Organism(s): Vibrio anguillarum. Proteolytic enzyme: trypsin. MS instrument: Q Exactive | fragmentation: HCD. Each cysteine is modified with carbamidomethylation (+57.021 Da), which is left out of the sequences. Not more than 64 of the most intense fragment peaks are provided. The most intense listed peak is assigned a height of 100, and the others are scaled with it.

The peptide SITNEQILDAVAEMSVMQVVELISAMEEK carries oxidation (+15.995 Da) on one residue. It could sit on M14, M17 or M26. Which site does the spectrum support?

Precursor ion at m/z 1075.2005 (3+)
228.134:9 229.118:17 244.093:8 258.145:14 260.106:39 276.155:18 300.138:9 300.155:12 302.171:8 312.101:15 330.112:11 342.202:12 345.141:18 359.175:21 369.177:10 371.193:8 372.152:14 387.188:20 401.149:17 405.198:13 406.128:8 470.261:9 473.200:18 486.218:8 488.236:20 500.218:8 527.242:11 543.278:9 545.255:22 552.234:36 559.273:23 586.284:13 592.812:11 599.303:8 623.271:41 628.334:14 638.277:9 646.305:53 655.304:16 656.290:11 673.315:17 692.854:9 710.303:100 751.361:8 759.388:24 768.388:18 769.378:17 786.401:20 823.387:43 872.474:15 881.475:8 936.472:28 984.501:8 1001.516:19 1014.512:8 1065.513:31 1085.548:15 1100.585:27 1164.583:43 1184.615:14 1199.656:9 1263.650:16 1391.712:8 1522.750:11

The evidence from y6 at 710.303, y7 at 823.387 and y10 at 1164.583 fits M26 and not M17. y6 at 710.303, y7 at 823.387 and y10 at 1164.583: consistent with M26, not with M14. Site assignment: M26 (SITNEQILDAVAEMSVMQVVELISAM(+15.99)EEK).

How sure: 99%
Peak identities: 276.155 is y2; 405.198 is y3; 552.234 is y4; 623.271 is y5; 710.303 is y6; 823.387 is y7; 936.472 is y8; 1065.513 is y9; 1164.583 is y10; 1263.650 is y11; 1391.712 is y12; 1522.750 is y13; 302.171 is b3; 545.255 is b5; 673.315 is b6; 786.401 is b7; 1014.512 is b9; 1085.548 is b10; 1184.615 is b11; 258.145 is y2-H2O; 387.188 is y3-H2O; 488.236 is y4-CH4SO; 559.273 is y5-CH4SO; 646.305 is y6-CH4SO; 759.388 is y7-CH4SO; 872.474 is y8-CH4SO; 1001.516 is y9-CH4SO; 1100.585 is y10-CH4SO; 1199.656 is y11-CH4SO; 527.242 is b5-H2O; 655.304 is b6-H2O; 656.290 is b6-NH3; 768.388 is b7-H2O; 769.378 is b7-NH3; 881.475 is b8-H2O; 228.134 is int QV; 229.118 is int LD; 244.093 is int NE; 260.106 is int MQ; 300.155 is int LDA; 342.202 is int ILD; 345.141 is int TNE; 359.175 is int VMQ; 371.193 is int EQI; 372.152 is int NEQ; 406.128 is int M(+15.99)EE; 470.261 is int QILD; 473.200 is int TNEQ